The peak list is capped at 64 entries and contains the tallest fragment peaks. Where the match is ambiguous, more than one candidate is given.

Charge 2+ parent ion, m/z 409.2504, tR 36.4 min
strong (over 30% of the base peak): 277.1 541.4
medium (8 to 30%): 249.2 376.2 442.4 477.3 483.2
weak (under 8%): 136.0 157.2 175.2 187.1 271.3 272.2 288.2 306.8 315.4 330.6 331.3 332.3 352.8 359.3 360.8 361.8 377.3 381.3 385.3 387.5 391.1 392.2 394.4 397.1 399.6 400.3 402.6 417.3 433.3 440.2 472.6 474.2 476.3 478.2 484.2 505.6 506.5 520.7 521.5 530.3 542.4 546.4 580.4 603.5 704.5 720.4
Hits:
- IYVGIPR (confidence 99%)
Calculated monoisotopic mass: 816.4858 Da | Share of listed intensity explained: 70% | Observed mass: 816.486 Da | Residues the ladder does not order: P6-R7
Annotation:
mz,ion
541.4,y5
277.1,b2
249.2,a2
442.4,y4
376.2,b3
704.5,y6
272.2,y2
546.4,b5
542.4,y5+i
400.3,precursor-H2O^2
136.0,immonium Y
385.3,y3
433.3,b4
377.3,b3+i

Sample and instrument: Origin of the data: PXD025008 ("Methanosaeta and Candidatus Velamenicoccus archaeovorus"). Conditions of this sample: run type: fraction series; organism: Methanosaeta and Candidatus Velamenicoccus archaeovorus (enrichment culture); material: cells; medium: methanogenic medium with limonene as carbon source; fraction: gel slice 10. Cleavage enzyme: trypsin. Spectra were recorded on LTQ Orbitrap Velos using CID fragmentation. Fragment masses are of low resolution, good to about 0.5 m/z.